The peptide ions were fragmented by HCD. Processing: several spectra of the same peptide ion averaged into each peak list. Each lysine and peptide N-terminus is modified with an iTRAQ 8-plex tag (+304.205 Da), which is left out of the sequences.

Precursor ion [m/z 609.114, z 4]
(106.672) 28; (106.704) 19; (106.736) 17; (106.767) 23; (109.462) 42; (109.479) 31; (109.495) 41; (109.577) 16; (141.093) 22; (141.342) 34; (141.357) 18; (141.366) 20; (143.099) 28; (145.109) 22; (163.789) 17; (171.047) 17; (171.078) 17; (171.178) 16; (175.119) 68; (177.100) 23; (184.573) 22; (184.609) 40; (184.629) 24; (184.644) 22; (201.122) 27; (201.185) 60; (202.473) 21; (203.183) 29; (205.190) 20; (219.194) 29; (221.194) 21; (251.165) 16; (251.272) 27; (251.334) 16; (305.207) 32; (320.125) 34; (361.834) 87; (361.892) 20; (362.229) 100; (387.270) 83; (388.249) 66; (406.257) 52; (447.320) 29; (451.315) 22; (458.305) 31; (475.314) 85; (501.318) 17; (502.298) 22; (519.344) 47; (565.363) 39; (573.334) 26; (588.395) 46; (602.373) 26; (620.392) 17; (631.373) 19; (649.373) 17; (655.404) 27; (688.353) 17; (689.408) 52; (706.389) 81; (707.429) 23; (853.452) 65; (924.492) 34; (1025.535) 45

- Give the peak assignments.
  - y1 +R, 175.119
- y3 +LV, 387.270
- y4 +D, 502.298
- y5 +F, 649.373
- y6 +G, 706.389
- y7 +F, 853.452
- y8 +A, 924.492
- y9 +T, 1025.535
- b1 +T, 406.257
- b2 +L, 519.344
- b3 +T, 620.392
- b4 +S, 707.429
- b7^2+ +LKG, 655.404
- b3-18, 602.373
- b4-18, 689.408
- int GFD, 320.125
- cleaved tag, 305.207

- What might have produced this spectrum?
  TLTSLKGVTAFGFDLVR, 0.99

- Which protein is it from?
  5-methyltetrahydropteroyltriglutamate--homocysteine methyltransferase 1 (MS1, O50008), residues 254 to 270; it is shared, with other genes numbering 1.